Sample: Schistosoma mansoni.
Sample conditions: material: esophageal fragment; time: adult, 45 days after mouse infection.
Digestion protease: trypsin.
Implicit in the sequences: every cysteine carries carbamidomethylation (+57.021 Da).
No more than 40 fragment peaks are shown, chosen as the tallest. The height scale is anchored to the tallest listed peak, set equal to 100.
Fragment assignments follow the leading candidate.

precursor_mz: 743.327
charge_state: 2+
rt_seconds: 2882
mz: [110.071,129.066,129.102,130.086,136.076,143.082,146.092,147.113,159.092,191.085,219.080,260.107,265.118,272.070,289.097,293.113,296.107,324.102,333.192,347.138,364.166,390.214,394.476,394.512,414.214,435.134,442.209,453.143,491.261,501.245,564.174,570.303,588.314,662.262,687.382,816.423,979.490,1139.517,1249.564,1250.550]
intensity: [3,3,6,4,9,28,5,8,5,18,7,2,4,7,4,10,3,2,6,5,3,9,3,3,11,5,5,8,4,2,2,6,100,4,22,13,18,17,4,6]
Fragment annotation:
- 147.113: y(1) +K
- 333.192: y(2) +W
- 390.214: y(3) +G
- 491.261: y(4) +T
- 588.314: y(5) +P
- 687.382: y(6) +V
- 816.423: y(7) +E
- 979.490: y(8) +Y
- 1139.517: y(9) +C
- 219.080: b(2) +SM
- 347.138: b(3) +Q
- 129.102: y(1)-H2O
- 130.086: y(1)-NH3
- 570.303: y(5)-H2O
- 1249.564: y(10)-H2O
- 1250.550: y(10)-NH3
- 191.085: a(2)
- 260.107: internal MQ
- 265.118: internal YE-CO
- 289.097: internal QC
- 293.113: internal YE
- 296.107: internal CY-CO
- 324.102: internal CY
- 435.134: internal CYE-H2O
- 442.209: internal PTGW
- 453.143: internal CYE
- 136.076: immonium Y
- 159.092: immonium W
Top candidate: SMQCYEVPTGWK
Chance of being right: 99%
Mods: only the fixed ones
Chemical formula: C65H96N16O20S2
Calculated monoisotopic mass: 1484.6428 Da
Bond coverage: 10 of 11
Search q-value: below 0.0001
Protein: phosphoglucomutase (alpha-D-glucose-1,6-bisphosphate-dependent) (A0A5K4FE41)
Protein positions: 553-564
Neutral mass: 1484.639 Da
Residues whose order the peaks leave open: S1-M2